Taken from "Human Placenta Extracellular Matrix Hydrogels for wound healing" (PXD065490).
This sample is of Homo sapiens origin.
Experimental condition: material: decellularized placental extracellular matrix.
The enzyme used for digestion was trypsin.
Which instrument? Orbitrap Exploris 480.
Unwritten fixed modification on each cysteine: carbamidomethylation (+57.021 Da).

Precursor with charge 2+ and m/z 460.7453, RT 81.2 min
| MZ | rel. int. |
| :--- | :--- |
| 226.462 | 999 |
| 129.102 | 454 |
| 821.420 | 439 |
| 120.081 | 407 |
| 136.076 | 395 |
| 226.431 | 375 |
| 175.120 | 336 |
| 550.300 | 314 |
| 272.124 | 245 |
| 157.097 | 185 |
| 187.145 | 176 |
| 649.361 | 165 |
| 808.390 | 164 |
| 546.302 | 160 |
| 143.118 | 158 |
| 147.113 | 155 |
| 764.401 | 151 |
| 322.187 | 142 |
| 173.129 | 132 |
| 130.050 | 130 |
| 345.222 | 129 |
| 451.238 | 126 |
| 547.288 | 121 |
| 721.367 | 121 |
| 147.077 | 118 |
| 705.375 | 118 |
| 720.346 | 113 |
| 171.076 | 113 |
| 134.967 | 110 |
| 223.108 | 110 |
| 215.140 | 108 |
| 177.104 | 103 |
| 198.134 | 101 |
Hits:
#1 VGDVVEFR, probability 99%
Molecular formula: C41H65N11O13 | Bonds covered: 7 of 7 | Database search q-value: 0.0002 | Protein match: NADH-cytochrome b5 reductase 1 (CYB5R1, Q9UHQ9) | Measured neutral mass: 919.476 Da
Interpreted peaks:
- 129.10: a2
- 821.42: y7
- 120.08: immonium F
- 175.12: y1
- 550.30: y4
- 272.12: b3
- 157.10: b2
- 649.36: y5
- 764.40: y6
- 322.19: y2
- 451.24: y3